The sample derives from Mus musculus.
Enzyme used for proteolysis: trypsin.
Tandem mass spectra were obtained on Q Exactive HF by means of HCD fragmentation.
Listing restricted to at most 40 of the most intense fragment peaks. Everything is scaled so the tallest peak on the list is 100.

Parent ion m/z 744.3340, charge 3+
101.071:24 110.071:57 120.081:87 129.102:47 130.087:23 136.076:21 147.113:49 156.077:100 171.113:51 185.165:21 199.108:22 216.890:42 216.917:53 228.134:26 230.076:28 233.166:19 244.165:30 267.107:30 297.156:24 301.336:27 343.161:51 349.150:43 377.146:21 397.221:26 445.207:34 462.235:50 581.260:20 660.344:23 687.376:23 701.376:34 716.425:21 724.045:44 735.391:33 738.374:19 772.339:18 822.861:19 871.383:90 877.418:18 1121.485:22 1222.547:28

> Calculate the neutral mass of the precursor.
2229.980 Da, found by subtracting 1.00728 from the m/z and multiplying the difference by 3.

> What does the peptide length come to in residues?
A total of 20 residues.

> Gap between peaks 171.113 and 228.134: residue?
A difference of 57.021 is observed; it matches glycine (G), residue mass 57.021.

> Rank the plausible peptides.
LGGDFPTSSFTDEDEHVIQH [confident]

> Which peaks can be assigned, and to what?
156.08	y(1) +H
397.22	y(3) +IQ
877.42	y(7)
1121.49	y(9) +DE
1222.55	y(10) +T
772.34	y(13)++ +SSF
822.86	y(14)++ +T
871.38	y(15)++ +P
171.11	b(2) +LG
228.13	b(3) +G
343.16	b(4) +D
267.11	y(2)-NH3
199.11	internal PT
230.08	internal GGD
377.15	internal GGDF
101.07	Imm-Q
110.07	Imm-H
120.08	Imm-F

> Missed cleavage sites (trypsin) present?
None present.